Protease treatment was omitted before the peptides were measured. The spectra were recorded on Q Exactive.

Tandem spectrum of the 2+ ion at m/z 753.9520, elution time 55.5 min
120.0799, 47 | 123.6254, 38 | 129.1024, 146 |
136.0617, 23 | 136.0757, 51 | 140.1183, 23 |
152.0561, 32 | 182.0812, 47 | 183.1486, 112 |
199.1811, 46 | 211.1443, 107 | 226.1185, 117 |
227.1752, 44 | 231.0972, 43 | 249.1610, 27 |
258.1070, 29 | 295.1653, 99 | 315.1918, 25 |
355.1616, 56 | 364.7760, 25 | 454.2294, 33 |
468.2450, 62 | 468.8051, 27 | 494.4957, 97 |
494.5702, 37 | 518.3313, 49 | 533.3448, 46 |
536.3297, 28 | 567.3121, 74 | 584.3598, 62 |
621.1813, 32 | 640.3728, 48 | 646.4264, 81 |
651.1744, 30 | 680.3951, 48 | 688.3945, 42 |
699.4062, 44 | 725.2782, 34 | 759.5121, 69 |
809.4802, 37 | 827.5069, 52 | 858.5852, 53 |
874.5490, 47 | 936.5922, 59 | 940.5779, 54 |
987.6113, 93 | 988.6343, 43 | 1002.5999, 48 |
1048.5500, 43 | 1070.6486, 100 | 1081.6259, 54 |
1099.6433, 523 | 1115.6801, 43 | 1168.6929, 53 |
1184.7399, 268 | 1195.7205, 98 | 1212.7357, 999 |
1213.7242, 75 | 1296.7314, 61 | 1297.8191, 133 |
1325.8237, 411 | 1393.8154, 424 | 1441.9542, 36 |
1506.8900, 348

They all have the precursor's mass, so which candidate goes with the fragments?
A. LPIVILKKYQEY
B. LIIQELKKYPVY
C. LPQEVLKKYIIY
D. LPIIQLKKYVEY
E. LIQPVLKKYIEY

LPQEVLKKYIIY, choice C.

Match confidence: very high
Labelled peaks: 182.0812 -> y1 +Y, 295.1653 -> y2 +I, 699.4062 -> y5 +KYI, 827.5069 -> y6 +K, 940.5779 -> y7 +L, 1168.6929 -> y9 +EV, 1296.7314 -> y10 +Q, 1393.8154 -> y11 +P, 211.1443 -> b2 +LP, 468.2450 -> b4 +QE, 567.3121 -> b5 +V, 680.3951 -> b6 +L, 936.5922 -> b8 +KK, 468.8051 -> b8 2+, 1099.6433 -> b9 +Y, 1212.7357 -> b10 +I, 1325.8237 -> b11 +I, 640.3728 -> y10-NH3 2+, 688.3945 -> y11-H2O 2+, 1081.6259 -> b9-H2O, 1195.7205 -> b10-NH3, 183.1486 -> a2, 1184.7399 -> a10, 1297.8191 -> a11, 1506.8900 -> precursor, 199.1811 -> II-CO internal, 226.1185 -> PQ internal, 227.1752 -> II internal, 258.1070 -> QE internal, 355.1616 -> PQE internal, 454.2294 -> PQEV internal, 518.3313 -> KYII internal, 533.3448 -> LKKY internal, 136.0757 -> imm. Y